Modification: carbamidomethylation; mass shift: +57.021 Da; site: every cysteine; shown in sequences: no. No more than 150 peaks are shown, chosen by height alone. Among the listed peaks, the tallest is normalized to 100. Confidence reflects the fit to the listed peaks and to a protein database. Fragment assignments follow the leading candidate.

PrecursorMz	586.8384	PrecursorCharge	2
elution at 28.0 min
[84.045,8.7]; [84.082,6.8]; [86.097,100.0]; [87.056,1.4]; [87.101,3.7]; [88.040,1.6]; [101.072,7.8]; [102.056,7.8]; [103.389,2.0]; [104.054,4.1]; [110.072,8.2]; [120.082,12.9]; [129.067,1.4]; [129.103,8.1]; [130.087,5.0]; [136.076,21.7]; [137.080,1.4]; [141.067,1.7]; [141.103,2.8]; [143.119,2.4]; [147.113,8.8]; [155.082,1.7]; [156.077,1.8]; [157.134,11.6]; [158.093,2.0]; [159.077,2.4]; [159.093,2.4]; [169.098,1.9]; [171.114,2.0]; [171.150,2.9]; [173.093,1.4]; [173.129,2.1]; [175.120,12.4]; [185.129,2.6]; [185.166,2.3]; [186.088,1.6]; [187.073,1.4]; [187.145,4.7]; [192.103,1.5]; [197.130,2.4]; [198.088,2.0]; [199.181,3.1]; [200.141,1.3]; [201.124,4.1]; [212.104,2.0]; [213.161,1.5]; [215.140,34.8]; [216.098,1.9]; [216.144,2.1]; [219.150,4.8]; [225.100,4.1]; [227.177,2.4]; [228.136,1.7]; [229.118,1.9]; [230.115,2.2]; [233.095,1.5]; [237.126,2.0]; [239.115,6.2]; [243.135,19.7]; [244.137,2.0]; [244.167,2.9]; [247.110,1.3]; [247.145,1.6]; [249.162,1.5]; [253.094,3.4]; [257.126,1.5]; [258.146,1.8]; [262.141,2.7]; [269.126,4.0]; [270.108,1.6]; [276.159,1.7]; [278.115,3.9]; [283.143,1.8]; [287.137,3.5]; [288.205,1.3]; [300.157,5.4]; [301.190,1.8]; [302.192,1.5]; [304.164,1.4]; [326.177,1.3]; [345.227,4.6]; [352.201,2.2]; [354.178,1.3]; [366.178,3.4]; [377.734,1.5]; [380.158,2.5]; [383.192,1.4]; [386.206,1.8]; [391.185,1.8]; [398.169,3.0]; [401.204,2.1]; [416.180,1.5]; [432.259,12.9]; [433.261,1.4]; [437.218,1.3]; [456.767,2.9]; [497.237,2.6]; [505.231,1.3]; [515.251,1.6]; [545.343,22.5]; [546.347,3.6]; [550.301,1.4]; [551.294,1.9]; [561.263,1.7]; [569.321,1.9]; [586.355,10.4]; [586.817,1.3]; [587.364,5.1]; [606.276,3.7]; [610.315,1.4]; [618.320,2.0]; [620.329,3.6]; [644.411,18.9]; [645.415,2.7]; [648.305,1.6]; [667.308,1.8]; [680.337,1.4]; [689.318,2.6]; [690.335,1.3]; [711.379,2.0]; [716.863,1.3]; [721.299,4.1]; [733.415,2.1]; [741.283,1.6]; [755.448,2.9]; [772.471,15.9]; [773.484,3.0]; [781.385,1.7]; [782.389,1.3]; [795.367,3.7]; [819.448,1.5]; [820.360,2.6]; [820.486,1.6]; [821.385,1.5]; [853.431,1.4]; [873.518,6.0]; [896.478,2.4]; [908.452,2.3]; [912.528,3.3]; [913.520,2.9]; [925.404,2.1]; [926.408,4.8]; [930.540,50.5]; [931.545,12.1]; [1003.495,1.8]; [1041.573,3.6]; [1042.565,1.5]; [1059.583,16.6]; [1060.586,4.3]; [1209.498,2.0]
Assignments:
175.120 → y1
288.205 → y2
345.227 → y3
432.259 → y4
545.343 → y5
644.411 → y6
772.471 → y7
873.518 → y8
930.540 → y9
1059.583 → y10
243.135 → b2
300.157 → b3
401.204 → b4
158.093 → y1-NH3
755.448 → y7-NH3
377.734 → y7-H2O^2+
912.528 → y9-H2O
913.520 → y9-NH3
456.767 → y9-H2O^2+
1041.573 → y10-H2O
383.192 → b4-H2O
215.140 → a2
141.067 → GT-H2O internal
143.119 → GI-CO internal
159.077 → GT internal
171.114 → GI internal
173.129 → LS-CO internal
185.166 → VL-CO internal
187.073 → EG internal
200.141 → QV-CO internal
201.124 → LS internal
212.104 → TQ-H2O internal
213.161 → VL internal
228.136 → QV internal
230.115 → TQ internal
258.146 → LSG internal
269.126 → GTQ-H2O internal
287.137 → GTQ internal
386.206 → GTQV internal
416.180 → EGTQ internal
84.045 → immonium E-H2O
86.097 → immonium L/I
101.072 → immonium Q
102.056 → immonium E
87.101 → immonium L/I M+1
216.144 → a2 M+1
244.137 → b2 M+1
433.261 → y4 M+1
546.347 → y5 M+1
645.415 → y6 M+1
931.545 → y9 M+1
1060.586 → y10 M+1
Hits:
#1 IEGTQVLSGIR (99%)
Modifications: none; Elemental formula: C50H89N15O17; Calculated monoisotopic mass: 1171.6561 Da; Precursor mass error: +5.2 ppm; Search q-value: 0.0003; Taxon: Equus caballus; Observed mass: 1171.662 Da; Residues whose order the peaks leave open: none

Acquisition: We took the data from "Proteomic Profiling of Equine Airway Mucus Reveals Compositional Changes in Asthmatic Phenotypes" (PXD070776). The sample derives from Equus caballus. The sample: material: airway mucus from bronchoalveolar lavage fluid; extract: Alcian Blue precipitated mucus pellet, FASP tryptic digest. Digestion enzyme: trypsin. MS2 spectra: HCD, acquired on Q Exactive HF.